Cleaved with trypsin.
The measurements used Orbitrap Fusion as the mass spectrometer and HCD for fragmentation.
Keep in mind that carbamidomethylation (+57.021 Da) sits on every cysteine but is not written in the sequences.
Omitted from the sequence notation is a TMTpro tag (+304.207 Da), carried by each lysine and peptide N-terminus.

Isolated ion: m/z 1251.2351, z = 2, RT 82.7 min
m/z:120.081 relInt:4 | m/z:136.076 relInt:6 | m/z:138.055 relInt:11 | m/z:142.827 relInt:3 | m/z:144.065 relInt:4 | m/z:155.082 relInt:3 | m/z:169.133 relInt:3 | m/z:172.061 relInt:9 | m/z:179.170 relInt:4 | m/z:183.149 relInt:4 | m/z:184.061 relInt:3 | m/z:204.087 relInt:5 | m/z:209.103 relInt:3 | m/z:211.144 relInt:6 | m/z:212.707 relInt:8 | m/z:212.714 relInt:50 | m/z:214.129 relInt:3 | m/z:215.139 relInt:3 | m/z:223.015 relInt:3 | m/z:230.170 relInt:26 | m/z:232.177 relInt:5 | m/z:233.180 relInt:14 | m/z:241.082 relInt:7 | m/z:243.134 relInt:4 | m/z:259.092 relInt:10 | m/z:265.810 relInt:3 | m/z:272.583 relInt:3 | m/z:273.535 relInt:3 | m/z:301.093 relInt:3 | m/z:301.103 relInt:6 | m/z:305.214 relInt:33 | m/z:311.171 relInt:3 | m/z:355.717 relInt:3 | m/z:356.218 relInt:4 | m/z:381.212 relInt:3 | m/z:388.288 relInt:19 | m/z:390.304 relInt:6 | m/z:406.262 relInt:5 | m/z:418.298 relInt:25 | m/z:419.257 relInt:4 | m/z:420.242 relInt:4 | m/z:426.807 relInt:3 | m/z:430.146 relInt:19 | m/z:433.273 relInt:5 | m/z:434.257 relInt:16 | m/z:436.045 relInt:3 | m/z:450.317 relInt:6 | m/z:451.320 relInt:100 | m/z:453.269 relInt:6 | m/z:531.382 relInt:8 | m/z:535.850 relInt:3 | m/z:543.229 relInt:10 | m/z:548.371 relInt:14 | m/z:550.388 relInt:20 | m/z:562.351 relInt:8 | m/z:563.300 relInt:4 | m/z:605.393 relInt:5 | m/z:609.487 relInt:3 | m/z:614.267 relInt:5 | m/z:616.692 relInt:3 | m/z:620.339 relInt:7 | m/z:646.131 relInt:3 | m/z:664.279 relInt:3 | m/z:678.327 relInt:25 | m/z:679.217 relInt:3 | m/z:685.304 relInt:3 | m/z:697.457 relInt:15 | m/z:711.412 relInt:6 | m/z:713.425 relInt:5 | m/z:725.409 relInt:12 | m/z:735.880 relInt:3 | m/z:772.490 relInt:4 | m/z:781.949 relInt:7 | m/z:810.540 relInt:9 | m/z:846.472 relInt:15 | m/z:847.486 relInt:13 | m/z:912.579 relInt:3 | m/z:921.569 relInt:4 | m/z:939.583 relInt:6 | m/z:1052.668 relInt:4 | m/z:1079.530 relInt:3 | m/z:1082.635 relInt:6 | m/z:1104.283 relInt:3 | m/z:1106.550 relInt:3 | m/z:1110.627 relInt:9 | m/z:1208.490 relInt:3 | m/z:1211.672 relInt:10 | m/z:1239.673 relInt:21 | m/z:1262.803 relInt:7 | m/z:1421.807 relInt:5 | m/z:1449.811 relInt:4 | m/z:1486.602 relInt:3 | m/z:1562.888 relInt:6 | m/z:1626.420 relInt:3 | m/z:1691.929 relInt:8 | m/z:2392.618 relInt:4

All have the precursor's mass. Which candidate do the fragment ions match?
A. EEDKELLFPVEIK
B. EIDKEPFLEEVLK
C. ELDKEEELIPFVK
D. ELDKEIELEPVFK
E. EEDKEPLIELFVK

Final answer: E, EEDKEPLIELFVK. Matches among the b and y ions: 8 for A, 3 for B, 4 for C, 3 for D and 19 for E.

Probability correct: 99%
Fragment matches: 451.320 y1 | 305.214 intact tag | 678.327 b3 | 1239.673 b5 | 550.388 y2 | 434.257 b1 | 697.457 y3 | 846.472 b9^2 | 725.409 b7^2 | 1211.672 a5 | 1110.627 b4 | 810.540 y4 | 1691.929 b9 | 781.949 b8^2 | 1262.803 y8 | 1082.635 a4 | 939.583 y5 | 1562.888 b8 | 453.269 EPLI internal | 713.425 PLIELF internal | 406.262 a1 | 1421.807 a7 | 120.081 F immonium | 356.218 LIE internal | 1052.668 y6 | 921.569 y5-H2O | 563.300 b2 | 1449.811 b7 | 772.490 KEPL internal | 912.579 y10^2